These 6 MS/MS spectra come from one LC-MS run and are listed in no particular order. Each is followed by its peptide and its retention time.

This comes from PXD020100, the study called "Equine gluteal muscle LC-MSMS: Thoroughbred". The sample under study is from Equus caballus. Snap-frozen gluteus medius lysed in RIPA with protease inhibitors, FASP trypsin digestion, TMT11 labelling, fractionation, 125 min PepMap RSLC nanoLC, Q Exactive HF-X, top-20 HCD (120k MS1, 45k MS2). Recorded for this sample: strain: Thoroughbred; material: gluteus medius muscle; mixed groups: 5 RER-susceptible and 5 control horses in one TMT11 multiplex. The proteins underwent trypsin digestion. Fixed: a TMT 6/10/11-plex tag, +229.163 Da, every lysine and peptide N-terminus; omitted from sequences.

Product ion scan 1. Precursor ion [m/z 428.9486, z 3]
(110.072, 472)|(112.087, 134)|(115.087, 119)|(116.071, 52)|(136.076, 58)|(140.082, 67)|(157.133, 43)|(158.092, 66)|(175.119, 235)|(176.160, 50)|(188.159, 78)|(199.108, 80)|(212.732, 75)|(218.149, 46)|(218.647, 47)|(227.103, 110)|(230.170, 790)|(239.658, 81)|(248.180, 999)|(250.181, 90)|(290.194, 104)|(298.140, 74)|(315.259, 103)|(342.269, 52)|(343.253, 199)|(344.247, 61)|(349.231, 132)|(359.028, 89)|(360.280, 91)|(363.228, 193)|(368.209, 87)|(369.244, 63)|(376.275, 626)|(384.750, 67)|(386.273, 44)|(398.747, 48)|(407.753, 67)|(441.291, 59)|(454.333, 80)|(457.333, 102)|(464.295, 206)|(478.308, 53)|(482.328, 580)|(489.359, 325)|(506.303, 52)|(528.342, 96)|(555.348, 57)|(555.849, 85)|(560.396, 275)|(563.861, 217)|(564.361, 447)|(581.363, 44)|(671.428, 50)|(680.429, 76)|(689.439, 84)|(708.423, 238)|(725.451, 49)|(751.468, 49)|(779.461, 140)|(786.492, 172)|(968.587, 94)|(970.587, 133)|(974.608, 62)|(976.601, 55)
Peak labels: {"y1+": 376.275, "y2+": 489.359, "y3+": 560.396, "y4+": 689.439, "y5+": 786.492, "b1+": 343.253, "b2++": 250.181, "b4+": 725.451, "b4++": 363.228, "b5++": 398.747, "y4-H2O+": 671.428, "b2-NH3+": 482.328, "b3-NH3++": 290.194, "b4-NH3+": 708.423, "b5-NH3+": 779.461, "a1+": 315.259, "int PEA": 298.140, "immonium R-NH3": 112.087, "whole tag": 230.170}
Best candidate: IRPEALK
Confidence: confident
Close rivals: nothing close
Retention time: 47.6 min

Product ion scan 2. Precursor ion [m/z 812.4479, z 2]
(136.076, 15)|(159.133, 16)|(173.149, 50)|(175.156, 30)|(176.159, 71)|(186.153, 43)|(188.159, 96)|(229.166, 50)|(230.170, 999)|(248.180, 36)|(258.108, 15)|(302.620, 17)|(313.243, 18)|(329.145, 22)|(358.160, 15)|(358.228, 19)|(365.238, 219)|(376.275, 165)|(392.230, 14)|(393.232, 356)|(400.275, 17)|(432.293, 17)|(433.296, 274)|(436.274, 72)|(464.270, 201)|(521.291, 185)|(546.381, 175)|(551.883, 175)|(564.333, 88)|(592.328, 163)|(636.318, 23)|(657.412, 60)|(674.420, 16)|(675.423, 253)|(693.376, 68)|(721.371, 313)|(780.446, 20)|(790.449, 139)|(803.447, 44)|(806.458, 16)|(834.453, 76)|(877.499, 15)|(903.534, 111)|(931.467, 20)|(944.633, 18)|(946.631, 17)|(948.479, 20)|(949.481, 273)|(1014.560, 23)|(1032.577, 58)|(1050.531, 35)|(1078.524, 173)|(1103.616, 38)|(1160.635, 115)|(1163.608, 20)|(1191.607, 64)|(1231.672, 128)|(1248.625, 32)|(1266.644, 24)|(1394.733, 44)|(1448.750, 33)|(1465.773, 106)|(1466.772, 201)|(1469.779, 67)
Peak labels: {"y1+": 376.275, "y2+": 433.296, "y3+": 546.381, "y4+": 675.423, "y5+": 790.449, "y6+": 903.534, "y7+": 1032.577, "y8+": 1103.616, "y9+": 1160.635, "y10+": 1231.672, "b1+": 393.232, "b2+": 464.270, "b3+": 521.291, "b4+": 592.328, "b5+": 721.371, "b6+": 834.453, "b7+": 949.481, "b8+": 1078.524, "b9+": 1191.607, "b10+": 1248.625, "y4-H2O+": 657.412, "y7-H2O+": 1014.560, "b7-H2O+": 931.467, "a1+": 365.238, "a2+": 436.274, "a4+": 564.333, "a5+": 693.376, "a6+": 806.458, "a8+": 1050.531, "a9+": 1163.608, "parent-H2O++": 803.447, "int GAE": 258.108, "int AGAE": 329.145, "int EID": 358.160, "immonium Y": 136.076, "whole tag": 230.170}
Best candidate: YAGAEIDELGK
Confidence: confident
Close rivals: nothing close
Retention time: 74.3 min

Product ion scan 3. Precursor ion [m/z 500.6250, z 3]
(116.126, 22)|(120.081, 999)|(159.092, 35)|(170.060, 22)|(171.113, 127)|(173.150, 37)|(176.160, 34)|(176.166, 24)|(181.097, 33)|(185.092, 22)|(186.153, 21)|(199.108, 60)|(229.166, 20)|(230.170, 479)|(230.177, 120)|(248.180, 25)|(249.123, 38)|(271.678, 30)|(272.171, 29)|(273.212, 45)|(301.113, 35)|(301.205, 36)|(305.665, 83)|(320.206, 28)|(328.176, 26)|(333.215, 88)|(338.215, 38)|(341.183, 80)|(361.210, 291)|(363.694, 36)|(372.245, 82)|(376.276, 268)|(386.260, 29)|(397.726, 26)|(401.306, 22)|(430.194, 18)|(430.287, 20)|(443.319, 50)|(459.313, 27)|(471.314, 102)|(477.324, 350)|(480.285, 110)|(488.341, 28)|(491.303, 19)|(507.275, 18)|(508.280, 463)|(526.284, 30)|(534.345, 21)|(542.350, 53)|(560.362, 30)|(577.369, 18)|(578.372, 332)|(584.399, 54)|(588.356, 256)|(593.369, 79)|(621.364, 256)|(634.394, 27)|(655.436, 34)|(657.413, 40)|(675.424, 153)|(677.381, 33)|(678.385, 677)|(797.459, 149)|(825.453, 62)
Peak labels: {"y1+": 376.276, "y2+": 477.324, "y3+": 578.372, "y4+": 675.424, "y4++": 338.215, "b1+": 361.210, "b2+": 508.280, "b3+": 621.364, "b4+": 678.385, "b5+": 825.453, "y2-H2O+": 459.313, "y3-H2O+": 560.362, "y4-H2O+": 657.413, "a1+": 333.215, "a2+": 480.285, "a3+": 593.369, "a5+": 797.459, "int LG": 171.113, "int PT-H2O": 181.097, "int PT": 199.108, "immonium F": 120.081, "whole tag": 230.170}
Best candidate: MFLGFPTTK
Confidence: confident
Close rivals: nothing close
Retention time: 96.4 min

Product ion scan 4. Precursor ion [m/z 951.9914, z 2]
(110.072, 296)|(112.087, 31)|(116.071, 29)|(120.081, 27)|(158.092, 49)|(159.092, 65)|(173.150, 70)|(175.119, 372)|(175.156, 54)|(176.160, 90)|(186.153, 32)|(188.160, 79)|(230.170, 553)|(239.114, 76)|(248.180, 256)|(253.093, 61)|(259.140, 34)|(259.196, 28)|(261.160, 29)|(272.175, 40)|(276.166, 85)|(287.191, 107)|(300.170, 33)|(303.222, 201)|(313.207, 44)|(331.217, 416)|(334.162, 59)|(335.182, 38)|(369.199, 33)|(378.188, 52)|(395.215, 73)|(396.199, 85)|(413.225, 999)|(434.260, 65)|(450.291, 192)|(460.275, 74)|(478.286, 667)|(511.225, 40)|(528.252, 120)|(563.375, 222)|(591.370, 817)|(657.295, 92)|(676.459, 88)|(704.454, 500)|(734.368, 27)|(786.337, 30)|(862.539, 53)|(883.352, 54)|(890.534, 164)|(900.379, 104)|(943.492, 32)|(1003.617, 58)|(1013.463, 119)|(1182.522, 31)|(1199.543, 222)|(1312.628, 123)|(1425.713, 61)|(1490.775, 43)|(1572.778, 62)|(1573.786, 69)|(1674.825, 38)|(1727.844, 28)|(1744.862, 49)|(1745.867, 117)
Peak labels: {"y1+": 175.119, "y2+": 276.166, "y3+": 413.225, "y4+": 528.252, "y5+": 657.295, "y6+": 786.337, "y7+": 900.379, "y8+": 1013.463, "y9+": 1199.543, "y10+": 1312.628, "y11+": 1425.713, "y12+": 1572.778, "b1+": 331.217, "b2+": 478.286, "b3+": 591.370, "b4+": 704.454, "b5+": 890.534, "b6+": 1003.617, "b10+": 1490.775, "y1-NH3+": 158.092, "y2-NH3+": 259.140, "y3-H2O+": 395.215, "y3-NH3+": 396.199, "y4-NH3+": 511.225, "y7-NH3+": 883.352, "y9-NH3+": 1182.522, "b2-H2O+": 460.275, "a1+": 303.222, "a2+": 450.291, "a3+": 563.375, "a4+": 676.459, "a5+": 862.539, "parent-NH3++": 943.492, "int HT": 239.114, "int DH": 253.093, "int FL": 261.160, "int IW-CO": 272.175, "int IW": 300.170, "immonium H": 110.072, "immonium R-NH3": 112.087, "immonium F": 120.081, "immonium W": 159.092, "whole tag": 230.170, "y12+ isotope": 1573.786}
Best candidate: TFLIWINEEDHTR
Confidence: confident
Close rivals: nothing close
Retention time: 90.5 min

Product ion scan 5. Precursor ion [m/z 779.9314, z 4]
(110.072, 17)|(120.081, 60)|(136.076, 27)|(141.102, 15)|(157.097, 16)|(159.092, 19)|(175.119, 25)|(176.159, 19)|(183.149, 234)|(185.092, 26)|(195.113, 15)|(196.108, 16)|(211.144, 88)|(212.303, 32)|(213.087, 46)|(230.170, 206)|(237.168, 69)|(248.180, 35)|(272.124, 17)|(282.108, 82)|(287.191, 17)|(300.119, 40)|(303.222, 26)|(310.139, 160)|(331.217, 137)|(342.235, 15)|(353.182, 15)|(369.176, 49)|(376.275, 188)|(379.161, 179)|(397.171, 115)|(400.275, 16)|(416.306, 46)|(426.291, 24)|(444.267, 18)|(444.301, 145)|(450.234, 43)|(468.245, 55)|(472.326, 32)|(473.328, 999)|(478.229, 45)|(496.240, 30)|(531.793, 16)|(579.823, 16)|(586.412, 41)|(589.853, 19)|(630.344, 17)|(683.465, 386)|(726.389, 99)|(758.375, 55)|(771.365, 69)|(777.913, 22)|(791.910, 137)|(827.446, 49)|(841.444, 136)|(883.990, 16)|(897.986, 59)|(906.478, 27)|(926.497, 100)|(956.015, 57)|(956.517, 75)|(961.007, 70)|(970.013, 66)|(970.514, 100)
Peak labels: {"y1+": 376.275, "y2+": 473.328, "y2++": 237.168, "y3+": 586.412, "y4+": 683.465, "y4++": 342.235, "y9++": 589.853, "b1+": 331.217, "b2+": 444.301, "b6+": 906.478, "b7++": 531.793, "b10++": 726.389, "b11++": 791.910, "b12++": 841.444, "b13++": 897.986, "b14++": 926.497, "b15++": 970.013, "b2-H2O+": 426.291, "b8-NH3++": 579.823, "b15-H2O++": 961.007, "a1+": 303.222, "a2+": 416.306, "int SP-CO": 157.097, "int IP-CO": 183.149, "int SP": 185.092, "int PP": 195.113, "int IP": 211.144, "int PD": 213.087, "int PDS-H2O": 282.108, "int PDS": 300.119, "int PPD": 310.139, "int SPPD": 397.171, "int PPDSV": 496.240, "immonium F": 120.081, "immonium Y": 136.076, "whole tag": 230.170, "b15++ isotope": 970.514}
Best candidate: TIPYSDRLFEMVLGSPPDSVPLPK
Confidence: confident
Close rivals: nothing close
Retention time: 117.9 min

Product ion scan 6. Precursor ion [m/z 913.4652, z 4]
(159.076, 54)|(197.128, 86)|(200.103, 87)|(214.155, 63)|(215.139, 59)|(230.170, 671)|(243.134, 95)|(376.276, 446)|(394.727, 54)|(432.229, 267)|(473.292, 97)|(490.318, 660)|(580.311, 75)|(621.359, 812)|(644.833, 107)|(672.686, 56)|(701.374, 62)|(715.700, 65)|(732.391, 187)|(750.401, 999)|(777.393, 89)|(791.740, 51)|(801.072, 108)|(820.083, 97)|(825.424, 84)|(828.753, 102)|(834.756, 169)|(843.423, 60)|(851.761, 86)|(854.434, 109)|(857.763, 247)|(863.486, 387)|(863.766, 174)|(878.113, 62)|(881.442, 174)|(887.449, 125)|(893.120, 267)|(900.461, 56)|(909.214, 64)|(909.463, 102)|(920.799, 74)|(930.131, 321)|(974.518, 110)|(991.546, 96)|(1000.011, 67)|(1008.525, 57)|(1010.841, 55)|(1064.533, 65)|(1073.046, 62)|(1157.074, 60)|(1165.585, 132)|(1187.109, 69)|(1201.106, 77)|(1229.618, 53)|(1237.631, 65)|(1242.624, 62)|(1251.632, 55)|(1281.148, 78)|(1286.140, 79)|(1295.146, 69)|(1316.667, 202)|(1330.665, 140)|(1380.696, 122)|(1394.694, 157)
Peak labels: {"y1+": 376.276, "y2+": 490.318, "y3+": 621.359, "y4+": 750.401, "y5+": 863.486, "y6+": 991.546, "b2+": 432.229, "b5++": 394.727, "b8++": 580.311, "b9++": 644.833, "b10++": 701.374, "b15++": 1008.525, "b15+++": 672.686, "b16++": 1073.046, "b16+++": 715.700, "b19++": 1165.585, "b19+++": 777.393, "b20++": 1201.106, "b20+++": 801.072, "b21++": 1251.632, "b21+++": 834.756, "b22++": 1295.146, "b22+++": 863.766, "b23++": 1330.665, "b24++": 1394.694, "b24+++": 930.131, "b26+++": 1010.841, "y2-NH3+": 473.292, "y4-H2O+": 732.391, "y6-NH3+": 974.518, "y21-H2O++": 1237.631, "b6-NH3+": 900.461, "b15-NH3++": 1000.011, "b16-NH3++": 1064.533, "b19-NH3++": 1157.074, "b21-H2O++": 1242.624, "b22-H2O++": 1286.140, "parent-NH3++++": 909.214, "int SA": 159.076, "int AQ": 200.103, "int EL-CO": 215.139, "int EL": 243.134, "whole tag": 230.170, "parent-NH3++++ isotope": 909.463}
Best candidate: SDLSRELEEISERLEEAGGATSAQIEMNK
Confidence: confident
Close rivals: nothing close
Retention time: 110.8 min